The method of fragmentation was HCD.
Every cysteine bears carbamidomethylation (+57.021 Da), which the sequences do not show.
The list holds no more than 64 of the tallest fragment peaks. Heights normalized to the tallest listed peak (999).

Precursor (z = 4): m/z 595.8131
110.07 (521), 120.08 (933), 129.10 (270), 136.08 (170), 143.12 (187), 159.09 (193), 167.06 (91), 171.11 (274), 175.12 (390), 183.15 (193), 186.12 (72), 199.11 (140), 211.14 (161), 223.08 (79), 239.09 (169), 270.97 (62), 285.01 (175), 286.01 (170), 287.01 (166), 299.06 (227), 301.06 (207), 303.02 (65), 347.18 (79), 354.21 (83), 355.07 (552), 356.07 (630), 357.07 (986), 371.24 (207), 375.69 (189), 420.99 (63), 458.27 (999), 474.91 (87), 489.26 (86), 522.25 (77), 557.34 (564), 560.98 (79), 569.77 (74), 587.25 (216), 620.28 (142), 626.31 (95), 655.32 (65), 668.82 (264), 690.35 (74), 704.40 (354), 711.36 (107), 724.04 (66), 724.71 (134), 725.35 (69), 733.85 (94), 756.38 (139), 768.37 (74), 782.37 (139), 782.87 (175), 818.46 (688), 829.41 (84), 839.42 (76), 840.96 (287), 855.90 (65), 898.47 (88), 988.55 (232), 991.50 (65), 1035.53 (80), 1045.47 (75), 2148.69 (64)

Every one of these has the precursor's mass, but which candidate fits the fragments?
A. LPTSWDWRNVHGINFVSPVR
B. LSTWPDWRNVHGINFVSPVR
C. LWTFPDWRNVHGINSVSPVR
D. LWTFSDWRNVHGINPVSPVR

A. Matched b and y ions per candidate: 17 for A, 13 for B, 6 for C and 6 for D.

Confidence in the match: 0.99
Fragment ions: {"y(4)": 458.27, "immonium F": 120.08, "y(7)": 818.46, "y(5)": 557.34, "immonium H": 110.07, "y(1)": 175.12, "y(6)": 704.40, "y(14) 2+": 840.96, "int(GI)": 171.11, "y(9)": 988.55, "int(PTSWD)": 587.25, "y(3)": 371.24, "a(2)": 183.15, "immonium W": 159.09, "int(GI-CO)": 143.12, "b(2)": 211.14, "int(PT)": 199.11, "y(19) 3+": 756.38, "y(15) 2+": 898.47, "y(3)-NH3": 354.21, "y(14) 3+": 560.98, "y(17) 3+": 690.35, "b(9)-H2O 2+": 569.77, "y(3) 2+": 186.12, "b(12) 2+": 725.35, "y(18) 3+": 724.04, "y(16) 2+": 991.50}